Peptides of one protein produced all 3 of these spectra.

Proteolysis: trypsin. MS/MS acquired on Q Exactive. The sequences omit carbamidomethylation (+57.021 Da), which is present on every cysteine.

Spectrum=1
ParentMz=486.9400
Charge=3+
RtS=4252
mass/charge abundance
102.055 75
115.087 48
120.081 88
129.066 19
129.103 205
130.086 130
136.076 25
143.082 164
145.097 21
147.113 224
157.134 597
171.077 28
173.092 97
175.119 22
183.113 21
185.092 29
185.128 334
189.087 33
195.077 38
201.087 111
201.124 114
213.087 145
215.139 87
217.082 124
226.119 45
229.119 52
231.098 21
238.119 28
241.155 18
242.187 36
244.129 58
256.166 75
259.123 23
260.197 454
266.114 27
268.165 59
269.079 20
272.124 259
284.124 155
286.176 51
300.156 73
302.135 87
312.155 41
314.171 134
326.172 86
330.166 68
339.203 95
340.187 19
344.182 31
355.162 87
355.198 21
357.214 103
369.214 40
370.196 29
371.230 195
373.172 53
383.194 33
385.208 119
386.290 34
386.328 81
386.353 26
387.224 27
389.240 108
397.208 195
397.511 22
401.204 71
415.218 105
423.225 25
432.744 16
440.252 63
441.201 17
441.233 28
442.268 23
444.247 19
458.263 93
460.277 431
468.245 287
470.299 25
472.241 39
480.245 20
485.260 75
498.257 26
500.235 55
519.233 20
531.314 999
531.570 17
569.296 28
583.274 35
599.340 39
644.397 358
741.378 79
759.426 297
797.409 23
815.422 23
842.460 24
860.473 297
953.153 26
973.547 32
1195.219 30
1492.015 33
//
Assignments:
- immonium E, 102.055
- int(AA-CO), 115.087
- y1-H2O, 129.103
- y1-NH3, 130.086
- int(AA), 143.082
- int(TA-CO), 145.097
- y1, 147.113
- a2, 157.134
- int(TA), 173.092
- b2, 185.128
- int(TD-CO), 189.087
- int(AE), 201.087
- int(DL-CO), 201.124
- int(ET-H2O), 213.087
- int(IT), 215.139
- int(TD), 217.082
- int(DL), 229.119
- int(ET), 231.098
- y2-H2O, 242.187
- int(LAA), 256.166
- y2, 260.197
- int(AAE), 272.124
- int(ETA-H2O), 284.124
- a3, 286.176
- int(DLA), 300.156
- int(ETA), 302.135
- int(ITD-H2O), 312.155
- b3, 314.171
- int(LET-H2O), 326.172
- int(ITD), 330.166
- int(LET), 344.182
- y3-H2O, 371.230
- int(LAAE), 385.208
- a4, 387.224
- y3, 389.240
- b4-H2O, 397.208
- int(AITD), 401.204
- b4, 415.218
- y4-H2O, 442.268
- y4, 460.277
- b5-H2O, 468.245
- y5, 531.314
- b6, 599.340
- y6, 644.397
- y7, 759.426
- b8-H2O, 797.409
- b8, 815.422
- y8-H2O, 842.460
- y8, 860.473
Assignment: ALETAITDLAAELK (0.99)

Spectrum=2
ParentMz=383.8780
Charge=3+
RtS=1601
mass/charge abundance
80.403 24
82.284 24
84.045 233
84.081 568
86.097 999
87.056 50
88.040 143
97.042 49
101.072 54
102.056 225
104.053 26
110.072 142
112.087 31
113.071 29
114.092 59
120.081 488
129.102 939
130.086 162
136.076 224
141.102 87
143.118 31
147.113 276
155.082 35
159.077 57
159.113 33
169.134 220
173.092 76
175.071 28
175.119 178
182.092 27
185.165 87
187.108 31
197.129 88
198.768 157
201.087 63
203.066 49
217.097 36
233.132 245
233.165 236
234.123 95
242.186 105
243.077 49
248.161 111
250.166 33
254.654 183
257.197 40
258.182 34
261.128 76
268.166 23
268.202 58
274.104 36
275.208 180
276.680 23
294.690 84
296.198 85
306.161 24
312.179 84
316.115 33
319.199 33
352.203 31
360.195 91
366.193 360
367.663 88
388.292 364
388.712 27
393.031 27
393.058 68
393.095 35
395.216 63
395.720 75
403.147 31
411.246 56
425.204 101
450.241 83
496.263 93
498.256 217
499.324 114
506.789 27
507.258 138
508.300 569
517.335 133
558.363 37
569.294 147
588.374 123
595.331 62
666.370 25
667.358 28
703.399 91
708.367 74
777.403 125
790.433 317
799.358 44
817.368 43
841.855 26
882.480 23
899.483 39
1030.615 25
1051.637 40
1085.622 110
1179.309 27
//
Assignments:
- immonium E-H2O, 84.045
- immonium K-NH3, 84.081
- immonium L/I, 86.097
- immonium D, 88.040
- immonium E, 102.056
- immonium M, 104.053
- y1-H2O, 129.102
- y1-NH3, 130.086
- y1, 147.113
- b2-CH4SO, 197.129
- a2, 233.132
- y4-H2O^2, 250.166
- y2-H2O, 257.197
- y2-NH3, 258.182
- b2, 261.128
- int(SDA), 274.104
- y2, 275.208
- y5^2, 294.690
- b3-CH4SO, 296.198
- int(DAE), 316.115
- y6^2, 352.203
- b3, 360.195
- y3, 388.292
- y7^2, 395.720
- int(SDAE), 403.147
- b5-CH4SO, 498.256
- y4-H2O, 499.324
- y4, 517.335
- b6-CH4SO, 569.294
- y5, 588.374
- y6, 703.399
- y7, 790.433
Assignment: M[Oxidation]LVSDAELKK (0.99)

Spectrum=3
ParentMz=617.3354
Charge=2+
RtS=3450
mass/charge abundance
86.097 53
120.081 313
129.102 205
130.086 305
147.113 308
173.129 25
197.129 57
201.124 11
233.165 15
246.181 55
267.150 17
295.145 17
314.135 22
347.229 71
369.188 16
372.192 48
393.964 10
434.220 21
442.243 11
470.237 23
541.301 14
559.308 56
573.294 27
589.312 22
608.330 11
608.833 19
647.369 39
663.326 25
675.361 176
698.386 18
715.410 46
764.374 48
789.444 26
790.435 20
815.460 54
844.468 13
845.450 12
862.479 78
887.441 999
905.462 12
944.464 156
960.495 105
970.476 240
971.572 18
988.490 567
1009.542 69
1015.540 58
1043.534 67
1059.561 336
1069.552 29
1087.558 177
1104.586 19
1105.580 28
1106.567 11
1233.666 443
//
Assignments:
- immonium L/I, 86.097
- immonium F, 120.081
- y1-H2O, 129.102
- y1-NH3, 130.086
- y1, 147.113
- int(TV-CO), 173.129
- a2, 197.129
- int(TV), 201.124
- y2, 246.181
- int(FF-CO), 267.150
- int(FF), 295.145
- int(PDT), 314.135
- y3, 347.229
- int(RPD), 369.188
- b3, 372.192
- int(RPDT), 470.237
- y5-H2O, 541.301
- y5, 559.308
- p-H2O^2, 608.330
- a5, 647.369
- b5, 675.361
- y6-NH3, 698.386
- y6, 715.410
- y7-H2O, 844.468
- y7-NH3, 845.450
- y7, 862.479
- b7, 887.441
- a8, 960.495
- b8-H2O, 970.476
- b8, 988.490
- y8, 1009.542
- a9, 1059.561
- b9-H2O, 1069.552
- b9, 1087.558
- p, 1233.666
Assignment: [Gln->pyro-Glu]-QIFFRPDTVK (0.99)

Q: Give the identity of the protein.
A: Basic membrane protein (tpn39b, A0A0B7GTT8, Treponema phagedenis).

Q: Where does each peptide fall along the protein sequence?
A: QIFFRPDTVK (182-191), ALETAITDLAAELK (328-341), MLVSDAELKK (348-357).

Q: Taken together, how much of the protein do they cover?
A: 34 of 361 residues, which is 9%.